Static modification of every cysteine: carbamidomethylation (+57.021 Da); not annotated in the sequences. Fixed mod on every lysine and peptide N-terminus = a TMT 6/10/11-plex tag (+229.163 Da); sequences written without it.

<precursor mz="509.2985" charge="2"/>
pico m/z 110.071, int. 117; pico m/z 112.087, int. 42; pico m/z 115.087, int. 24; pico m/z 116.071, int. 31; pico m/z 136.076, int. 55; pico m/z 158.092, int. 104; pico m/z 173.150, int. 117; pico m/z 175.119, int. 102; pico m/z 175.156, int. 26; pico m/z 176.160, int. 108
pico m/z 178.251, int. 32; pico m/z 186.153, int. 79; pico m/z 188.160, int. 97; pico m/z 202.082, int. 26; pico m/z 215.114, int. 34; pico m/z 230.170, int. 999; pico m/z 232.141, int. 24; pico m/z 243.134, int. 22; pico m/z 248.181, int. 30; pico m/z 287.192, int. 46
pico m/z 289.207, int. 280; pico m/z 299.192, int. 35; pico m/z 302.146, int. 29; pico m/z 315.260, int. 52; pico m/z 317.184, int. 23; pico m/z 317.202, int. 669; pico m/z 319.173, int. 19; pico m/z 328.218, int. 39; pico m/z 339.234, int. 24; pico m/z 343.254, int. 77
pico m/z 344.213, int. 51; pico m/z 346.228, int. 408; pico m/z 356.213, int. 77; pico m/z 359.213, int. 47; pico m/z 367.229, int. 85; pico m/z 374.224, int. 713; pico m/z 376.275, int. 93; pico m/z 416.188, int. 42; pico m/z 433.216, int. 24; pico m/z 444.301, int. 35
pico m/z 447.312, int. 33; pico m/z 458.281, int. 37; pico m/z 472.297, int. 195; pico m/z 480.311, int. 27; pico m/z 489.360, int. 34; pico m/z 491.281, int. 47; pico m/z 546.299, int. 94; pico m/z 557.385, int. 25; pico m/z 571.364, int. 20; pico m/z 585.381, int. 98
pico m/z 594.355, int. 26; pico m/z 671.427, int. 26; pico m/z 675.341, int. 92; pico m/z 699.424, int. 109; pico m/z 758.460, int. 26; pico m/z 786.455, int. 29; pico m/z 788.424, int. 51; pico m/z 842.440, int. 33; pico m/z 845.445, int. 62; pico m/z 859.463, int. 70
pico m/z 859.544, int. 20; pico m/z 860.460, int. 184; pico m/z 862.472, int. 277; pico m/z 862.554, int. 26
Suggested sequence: LELNSGR [confident]
Mods: only the fixed ones | Chemical formula: C40[13C]4H77N12[15N]O14 | Monoisotopic mass: 1016.5817 Da | Precursor mass error: +0.7 ppm | Backbone bonds with an ion: 6 of 6 | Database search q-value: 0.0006 | Taxon: Homo sapiens
Peaks accounted for: 175.119 = y1 | 232.141 = y2 | 319.173 = y3 | 433.216 = y4 | 546.299 = y5 | 675.341 = y6 | 343.254 = b1 | 472.297 = b2 | 585.381 = b3 | 699.424 = b4 | 786.455 = b5 | 158.092 = y1-NH3 | 215.114 = y2-NH3 | 302.146 = y3-NH3 | 416.188 = y4-NH3 | 315.260 = a1 | 444.301 = a2 | 557.385 = a3 | 671.427 = a4 | 758.460 = a5 | 112.087 = Imm-R-NH3 | 230.170 = cleaved tag

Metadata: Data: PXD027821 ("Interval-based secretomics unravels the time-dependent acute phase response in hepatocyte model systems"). Derived from Homo sapiens. Recorded for this sample: material: secretome (cell culture supernatant). Protease: trypsin. The mass spectrometer used for acquisition was Q Exactive.